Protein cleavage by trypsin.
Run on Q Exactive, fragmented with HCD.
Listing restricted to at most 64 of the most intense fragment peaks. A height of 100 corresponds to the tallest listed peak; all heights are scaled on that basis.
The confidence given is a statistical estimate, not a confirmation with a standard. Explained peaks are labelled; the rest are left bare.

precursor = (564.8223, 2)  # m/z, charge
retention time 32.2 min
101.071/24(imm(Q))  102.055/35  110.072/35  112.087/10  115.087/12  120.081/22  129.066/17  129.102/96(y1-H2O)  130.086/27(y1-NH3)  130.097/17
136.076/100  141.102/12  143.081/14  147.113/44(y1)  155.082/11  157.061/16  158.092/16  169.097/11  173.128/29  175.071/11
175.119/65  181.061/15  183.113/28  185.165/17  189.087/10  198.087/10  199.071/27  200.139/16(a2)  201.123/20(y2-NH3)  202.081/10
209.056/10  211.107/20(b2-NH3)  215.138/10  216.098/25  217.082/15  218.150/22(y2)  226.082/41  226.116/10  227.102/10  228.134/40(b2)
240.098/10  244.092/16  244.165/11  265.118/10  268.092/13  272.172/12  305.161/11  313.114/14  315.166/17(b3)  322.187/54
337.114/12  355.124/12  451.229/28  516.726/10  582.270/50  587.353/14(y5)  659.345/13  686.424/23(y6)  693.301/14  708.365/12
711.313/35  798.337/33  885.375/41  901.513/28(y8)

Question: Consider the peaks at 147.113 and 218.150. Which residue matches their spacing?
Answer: Measured gap 71.037 versus residue mass 71.037: a match to alanine (A).

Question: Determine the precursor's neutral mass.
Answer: It comes to 1127.630 Da, via (m/z − 1.00728) × 2.

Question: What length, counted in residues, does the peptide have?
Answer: Length: 10 residues.

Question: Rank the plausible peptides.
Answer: LNSQVQQLAK
How sure: very strong, 99%
Other candidates: none in contention

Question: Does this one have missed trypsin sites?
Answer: No site was missed.

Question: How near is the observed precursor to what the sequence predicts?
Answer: Error +0.2 ppm vs. calculated m/z 564.8222.

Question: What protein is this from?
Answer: glutamine--fructose-6-phosphate transaminase (isomerizing) (Gfat2, Q9VAW3), residues 525 to 534.

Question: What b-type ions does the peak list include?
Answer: b2 and b3.